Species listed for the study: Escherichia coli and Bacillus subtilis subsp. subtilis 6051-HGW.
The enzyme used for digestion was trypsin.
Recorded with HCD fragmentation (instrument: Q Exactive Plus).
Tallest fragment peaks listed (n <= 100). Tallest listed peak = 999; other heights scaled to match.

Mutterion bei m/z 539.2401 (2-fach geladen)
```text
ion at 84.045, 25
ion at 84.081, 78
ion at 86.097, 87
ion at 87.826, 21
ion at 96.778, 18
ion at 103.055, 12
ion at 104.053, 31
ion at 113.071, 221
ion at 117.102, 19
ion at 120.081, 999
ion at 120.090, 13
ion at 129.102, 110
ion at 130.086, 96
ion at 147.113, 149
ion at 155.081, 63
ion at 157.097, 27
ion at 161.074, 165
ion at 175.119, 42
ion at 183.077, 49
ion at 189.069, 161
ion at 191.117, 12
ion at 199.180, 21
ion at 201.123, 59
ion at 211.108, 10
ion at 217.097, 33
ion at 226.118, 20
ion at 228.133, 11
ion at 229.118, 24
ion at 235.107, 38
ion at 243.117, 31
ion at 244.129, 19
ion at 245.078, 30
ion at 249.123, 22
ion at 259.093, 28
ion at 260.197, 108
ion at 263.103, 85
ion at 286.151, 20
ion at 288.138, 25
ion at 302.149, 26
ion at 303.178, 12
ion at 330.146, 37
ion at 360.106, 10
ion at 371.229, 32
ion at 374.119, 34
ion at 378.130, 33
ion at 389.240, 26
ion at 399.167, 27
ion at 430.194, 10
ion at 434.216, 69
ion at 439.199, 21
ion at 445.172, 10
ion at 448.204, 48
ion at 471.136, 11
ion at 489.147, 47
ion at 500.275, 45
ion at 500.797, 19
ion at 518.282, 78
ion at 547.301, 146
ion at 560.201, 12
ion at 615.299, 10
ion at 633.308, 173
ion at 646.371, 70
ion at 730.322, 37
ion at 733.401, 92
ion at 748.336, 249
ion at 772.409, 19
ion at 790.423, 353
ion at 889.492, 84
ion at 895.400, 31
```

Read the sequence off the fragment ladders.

For the precursor at m/z 539.2401 in charge state 2+, the neutral mass is 1076.466 Da.

Series: y; read from: C-terminus; start: water plus a proton (19.018):
y1 147.113: +128.095 = K
y2 260.197: +113.084 = L/I
y3 389.240: +129.043 = E
y4 518.282: +129.042 = E
y5 633.308: +115.026 = D
y6 748.336: +115.028 = D
y7 895.400: +147.064 = F
Gap between the last y ion and the whole peptide (MH+): 182.07 = residues not identified by this step

b ions, from the N-terminus, starting at a proton (1.007):
b? 183.077: +182.070 = residues not identified by this step
b? 330.146: +147.069 = F
b? 445.172: +115.026 = D
b? 560.201: +115.029 = D

What the steps support is [182.070 Da]FDDEELK; they leave the rest open. L is written for L/I.

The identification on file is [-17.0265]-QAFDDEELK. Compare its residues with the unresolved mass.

Gap 182.070 -> [-17.0265]-QA (182.069)
The peptide's calculated mass is 1076.466 Da.

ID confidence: 99%
Ions assigned: 84.045: a1, 84.081: imm. K-NH3, 86.097: imm. L/I, 120.081: imm. F, 129.102: y1-H2O, 130.086: y1-NH3, 147.113: y1, 155.081: a2, 183.077: b2, 235.107: int. FD-CO, 245.078: int. DE, 259.093: int. EE, 260.197: y2, 263.103: int. FD, 302.149: a3, 330.146: b3, 360.106: int. DDE, 371.229: y3-H2O, 374.119: int. DEE, 378.130: int. FDD, 389.240: y3, 439.199: y7-H2O^2+, 445.172: b4, 448.204: y7^2+, 489.147: int. DDEE, 500.275: y4-H2O, 518.282: y4, 560.201: b5, 615.299: y5-H2O, 633.308: y5, 730.322: y6-H2O, 748.336: y6, 895.400: y7
Another precursor seems to contribute: GMVGSVLMQR/2 at m/z 539.28, with 175.119: y1, 189.069: b2, 288.138: b3, 303.178: y2, 434.216: y3, 547.301: y4, 646.371: y5, 733.401: y6, 790.423: y7, 889.492: y8